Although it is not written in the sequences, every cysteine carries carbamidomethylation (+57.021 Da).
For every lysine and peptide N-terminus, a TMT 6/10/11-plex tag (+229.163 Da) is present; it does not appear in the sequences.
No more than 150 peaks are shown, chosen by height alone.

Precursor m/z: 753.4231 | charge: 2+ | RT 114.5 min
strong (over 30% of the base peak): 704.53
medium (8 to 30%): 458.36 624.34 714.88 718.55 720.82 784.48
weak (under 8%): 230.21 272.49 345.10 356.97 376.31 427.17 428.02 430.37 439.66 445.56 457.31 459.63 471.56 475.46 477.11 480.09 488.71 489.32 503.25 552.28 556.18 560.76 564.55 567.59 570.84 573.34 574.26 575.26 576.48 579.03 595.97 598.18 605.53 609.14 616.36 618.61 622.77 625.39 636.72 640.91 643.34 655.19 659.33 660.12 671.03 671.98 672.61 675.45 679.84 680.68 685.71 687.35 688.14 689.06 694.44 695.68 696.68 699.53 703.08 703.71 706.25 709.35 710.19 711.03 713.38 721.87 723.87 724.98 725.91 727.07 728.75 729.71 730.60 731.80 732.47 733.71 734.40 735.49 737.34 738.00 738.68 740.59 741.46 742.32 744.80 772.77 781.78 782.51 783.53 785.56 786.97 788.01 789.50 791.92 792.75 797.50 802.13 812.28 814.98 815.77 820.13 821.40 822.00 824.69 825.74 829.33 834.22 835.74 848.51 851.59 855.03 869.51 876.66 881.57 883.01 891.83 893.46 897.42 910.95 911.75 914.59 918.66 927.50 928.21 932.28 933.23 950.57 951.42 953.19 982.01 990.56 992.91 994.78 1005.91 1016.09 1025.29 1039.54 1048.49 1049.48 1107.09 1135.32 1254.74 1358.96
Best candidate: DLPS(+79.97)PLPTK [95%]
Molecular formula: C60[13C]8H115N12[15N]2O21P
Share of listed intensity explained: 41%
Bond coverage: 5 of 8
Source protein: Cold shock domain-containing protein C2 (Csdc2, Q91YQ3)
Residues: 45-53
Protein's organism: Mus musculus
Neutral mass: 1504.832 Da
Identified fragments:
- 376.31: y1
- 574.26: y3
- 784.48: y5
- 1048.49: y7
- 345.10: b1
- 458.36: b2
- 932.28: b6
- 950.57: y7-H3PO4
- 624.34: b4-H3PO4
- 430.37: a2
- 704.53: precursor-H3PO4++
- 575.26: y3 M+1
- 625.39: b4-H3PO4 M+1
- 785.56: y5 M+1
- 951.42: y7-H3PO4 M+1
- 1049.48: y7 M+1

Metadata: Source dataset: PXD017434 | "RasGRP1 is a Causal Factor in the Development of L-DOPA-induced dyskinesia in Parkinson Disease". The sample comes from Mus musculus. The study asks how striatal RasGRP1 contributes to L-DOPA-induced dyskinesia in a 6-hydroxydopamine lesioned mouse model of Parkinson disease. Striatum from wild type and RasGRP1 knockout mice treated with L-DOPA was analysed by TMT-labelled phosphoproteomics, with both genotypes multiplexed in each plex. enzyme=trypsin. Fragmentation was carried out by CID, with Orbitrap Fusion as the instrument. Fragments were measured at unit resolution, so match them within 0.5 m/z.